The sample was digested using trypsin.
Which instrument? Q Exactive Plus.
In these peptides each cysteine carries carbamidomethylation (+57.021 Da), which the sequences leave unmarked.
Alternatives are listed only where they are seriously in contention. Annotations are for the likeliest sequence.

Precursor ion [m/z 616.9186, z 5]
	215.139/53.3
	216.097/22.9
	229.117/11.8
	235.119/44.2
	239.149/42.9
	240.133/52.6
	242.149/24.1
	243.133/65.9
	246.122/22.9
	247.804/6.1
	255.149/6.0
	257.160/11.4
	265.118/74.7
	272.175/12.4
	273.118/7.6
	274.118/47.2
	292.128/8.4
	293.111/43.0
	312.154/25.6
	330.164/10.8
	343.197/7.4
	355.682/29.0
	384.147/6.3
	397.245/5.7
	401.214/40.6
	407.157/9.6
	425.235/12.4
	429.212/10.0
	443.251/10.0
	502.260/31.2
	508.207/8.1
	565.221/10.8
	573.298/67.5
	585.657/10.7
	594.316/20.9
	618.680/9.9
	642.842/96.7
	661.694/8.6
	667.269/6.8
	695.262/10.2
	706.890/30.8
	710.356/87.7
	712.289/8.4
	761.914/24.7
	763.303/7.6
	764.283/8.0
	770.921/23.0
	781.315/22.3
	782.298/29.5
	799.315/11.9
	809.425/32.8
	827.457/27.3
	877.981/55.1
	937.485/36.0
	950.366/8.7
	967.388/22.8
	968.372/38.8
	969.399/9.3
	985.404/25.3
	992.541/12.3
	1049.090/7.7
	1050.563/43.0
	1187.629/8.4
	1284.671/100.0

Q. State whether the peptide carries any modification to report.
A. Negative.

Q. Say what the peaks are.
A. [(401.214, "y3"), (502.260, "y4"), (573.298, "y5"), (710.356, "y6"), (355.682, "y6^2"), (809.425, "y7"), (937.485, "y8"), (1050.563, "y9"), (1187.629, "y10"), (594.316, "y10^2"), (1284.671, "y11"), (642.842, "y11^2"), (706.890, "y12^2"), (770.921, "y13^2"), (827.457, "y14^2"), (877.981, "y15^2"), (585.657, "y15^3"), (618.680, "y16^3"), (661.694, "y17^3"), (293.111, "b2"), (407.157, "b3"), (508.207, "b4"), (565.221, "b5"), (712.289, "b6"), (799.315, "b7"), (985.404, "b8"), (761.914, "y13-H2O^2"), (695.262, "b6-NH3"), (781.315, "b7-H2O"), (782.298, "b7-NH3"), (967.388, "b8-H2O"), (968.372, "b8-NH3"), (265.118, "a2"), (215.139, "internal TI"), (216.097, "internal NT"), (229.117, "internal EV"), (235.119, "internal PH"), (242.149, "internal IQ"), (243.133, "internal LE"), (246.122, "internal SW-CO"), (257.160, "internal QK"), (273.118, "internal NTG"), (274.118, "internal SW"), (292.128, "internal GFS"), (312.154, "internal EVT-H2O"), (330.164, "internal EVT"), (343.197, "internal TIQ"), (429.212, "internal WLE"), (443.251, "internal LEVT")]

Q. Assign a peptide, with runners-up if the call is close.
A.
- YENTGFSWLEVTIQKPHLQVHATPER [almost certain]